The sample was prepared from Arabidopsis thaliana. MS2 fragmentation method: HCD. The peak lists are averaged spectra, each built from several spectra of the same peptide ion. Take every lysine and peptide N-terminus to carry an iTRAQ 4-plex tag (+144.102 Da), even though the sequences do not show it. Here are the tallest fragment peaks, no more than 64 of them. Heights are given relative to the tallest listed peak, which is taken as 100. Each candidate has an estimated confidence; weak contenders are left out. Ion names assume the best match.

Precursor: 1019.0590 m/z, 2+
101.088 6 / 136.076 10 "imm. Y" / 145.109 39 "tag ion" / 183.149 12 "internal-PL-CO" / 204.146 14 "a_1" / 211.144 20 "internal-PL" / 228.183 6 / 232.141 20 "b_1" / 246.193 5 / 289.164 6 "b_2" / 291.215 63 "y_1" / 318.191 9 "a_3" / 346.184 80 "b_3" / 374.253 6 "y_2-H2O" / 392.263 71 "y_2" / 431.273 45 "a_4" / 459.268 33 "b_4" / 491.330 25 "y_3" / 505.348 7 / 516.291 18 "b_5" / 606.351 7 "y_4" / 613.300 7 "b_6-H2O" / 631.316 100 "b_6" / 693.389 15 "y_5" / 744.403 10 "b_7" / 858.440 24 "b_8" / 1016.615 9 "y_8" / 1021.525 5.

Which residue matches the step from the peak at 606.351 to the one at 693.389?
Subtraction gives 87.038, which matches the residue mass of serine (S) (87.032).

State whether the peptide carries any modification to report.
None.

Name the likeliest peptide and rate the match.
SGGLGDLNYPLISDVTK (0.99)